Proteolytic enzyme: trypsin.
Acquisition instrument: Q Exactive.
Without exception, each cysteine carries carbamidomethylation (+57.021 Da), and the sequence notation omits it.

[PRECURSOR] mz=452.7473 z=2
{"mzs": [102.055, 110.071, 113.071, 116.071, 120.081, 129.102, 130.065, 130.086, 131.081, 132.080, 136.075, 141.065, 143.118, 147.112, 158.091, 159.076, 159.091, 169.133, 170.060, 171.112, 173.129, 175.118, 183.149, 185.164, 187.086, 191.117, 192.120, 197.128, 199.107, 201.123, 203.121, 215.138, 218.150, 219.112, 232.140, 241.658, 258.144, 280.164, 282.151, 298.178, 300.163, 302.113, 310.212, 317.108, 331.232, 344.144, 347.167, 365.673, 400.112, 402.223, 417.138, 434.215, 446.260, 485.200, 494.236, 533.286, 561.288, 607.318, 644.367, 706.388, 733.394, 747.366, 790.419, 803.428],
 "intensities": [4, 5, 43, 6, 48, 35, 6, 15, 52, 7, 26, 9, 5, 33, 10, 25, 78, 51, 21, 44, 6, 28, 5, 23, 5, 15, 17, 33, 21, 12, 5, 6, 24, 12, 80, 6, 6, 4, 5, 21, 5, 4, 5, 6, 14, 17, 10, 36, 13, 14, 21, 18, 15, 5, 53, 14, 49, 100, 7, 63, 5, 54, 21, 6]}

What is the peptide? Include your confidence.
TPVIFDGR (prob. 99%)

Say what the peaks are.
120.081 -> Imm-F, 158.091 -> y1-NH3, 171.112 -> a2, 175.118 -> y1, 199.107 -> b2, 232.140 -> y2, 280.164 -> b3-H2O, 298.178 -> b3, 310.212 -> int(PVI), 347.167 -> y3, 402.223 -> y7++, 494.236 -> y4, 607.318 -> y5, 706.388 -> y6

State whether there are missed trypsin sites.
None were missed.

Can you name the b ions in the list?
b2 and b3.

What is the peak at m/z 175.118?
m/z 175.118 is due to y1, that is, the last residue (R), charge 1+.